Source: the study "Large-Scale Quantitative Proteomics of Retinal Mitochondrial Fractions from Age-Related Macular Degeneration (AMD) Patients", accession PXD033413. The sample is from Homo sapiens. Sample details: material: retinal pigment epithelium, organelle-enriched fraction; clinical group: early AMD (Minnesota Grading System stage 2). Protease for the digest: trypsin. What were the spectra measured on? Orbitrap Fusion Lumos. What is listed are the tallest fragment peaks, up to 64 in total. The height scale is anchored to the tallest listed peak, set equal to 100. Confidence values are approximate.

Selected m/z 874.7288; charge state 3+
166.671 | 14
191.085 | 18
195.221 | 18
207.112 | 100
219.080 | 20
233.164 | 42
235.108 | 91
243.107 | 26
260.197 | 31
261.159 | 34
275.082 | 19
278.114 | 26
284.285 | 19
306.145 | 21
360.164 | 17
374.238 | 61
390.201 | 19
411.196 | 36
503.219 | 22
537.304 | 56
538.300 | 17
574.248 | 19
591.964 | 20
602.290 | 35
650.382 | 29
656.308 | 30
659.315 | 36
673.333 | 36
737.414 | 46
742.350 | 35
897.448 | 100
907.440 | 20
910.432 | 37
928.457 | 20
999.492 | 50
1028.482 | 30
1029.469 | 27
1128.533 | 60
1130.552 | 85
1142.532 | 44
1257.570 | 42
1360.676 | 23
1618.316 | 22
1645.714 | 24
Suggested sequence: AYAPSGNFVAC[+57.0215]GGLDNMC[+57.0215]SIYNLK
Confidence in the match: near certain, 99%
Modified residues: carbamidomethylation on C11 and carbamidomethylation on C18
Formula: C113H172N30O36S3
Explained intensity: 49%
Backbone bonds with an ion: 12 of 23
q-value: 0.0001
From protein: Guanine nucleotide-binding protein G(I)/G(S)/G(T) subunit beta-3 (GNB3, P16520)
Neutral mass: 2621.165 Da
Peptide ends: one end was not made by the enzyme
Peak annotations: 207.112 a2; 897.448 y7; 235.108 b2; 374.238 y3; 537.304 y4; 737.414 y6; 1142.532 y9; 1257.570 y10; 602.290 PSGNFV internal; 260.197 y2; 1028.482 y8; 650.382 y5; 1029.469 y18-H2O++; 278.114 YN internal; 306.145 b3; 907.440 b9; 275.082 C[+57.0215]GG internal